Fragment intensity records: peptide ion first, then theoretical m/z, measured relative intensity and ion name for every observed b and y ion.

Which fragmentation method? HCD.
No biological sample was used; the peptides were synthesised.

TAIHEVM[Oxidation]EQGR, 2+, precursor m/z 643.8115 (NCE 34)
173.092	40.84 [b2]
175.119	9.16 [y1]
360.199	14.39 [y3]
423.235	33.81 [b4]
489.242	9.50 [y4]
501.227	100.00 [y8++]
552.278	28.98 [b5]
557.769	37.30 [y9++]
636.277	15.92 [y5]
651.346	9.92 [b6]
735.345	32.93 [y6]
864.388	65.97 [y7]
1001.447	39.28 [y8]

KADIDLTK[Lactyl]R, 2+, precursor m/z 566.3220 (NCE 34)
175.119	25.34 [y1]
200.139	9.89 [b2]
315.166	16.24 [b3]
375.235	3.32 [y2]
428.250	5.76 [b4]
476.283	23.47 [y3]
502.275	0.83 [y8++]
543.277	7.27 [b5]
589.367	42.48 [y4]
656.361	4.99 [b6]
704.394	57.52 [y5]
757.409	1.68 [b7]
817.478	45.97 [y6]
932.505	86.33 [y7]
957.525	1.78 [b8]
1003.542	100.00 [y8]

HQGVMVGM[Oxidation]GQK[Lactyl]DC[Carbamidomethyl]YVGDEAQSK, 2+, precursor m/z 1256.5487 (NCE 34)
147.113	19.18 [y1]
234.145	49.63 [y2]
266.125	100.00 [b2]
362.203	35.72 [y3]
422.215	74.85 [b4]
433.241	58.50 [y4]
553.255	35.99 [b5]
652.324	56.10 [b6]
734.332	35.38 [y7]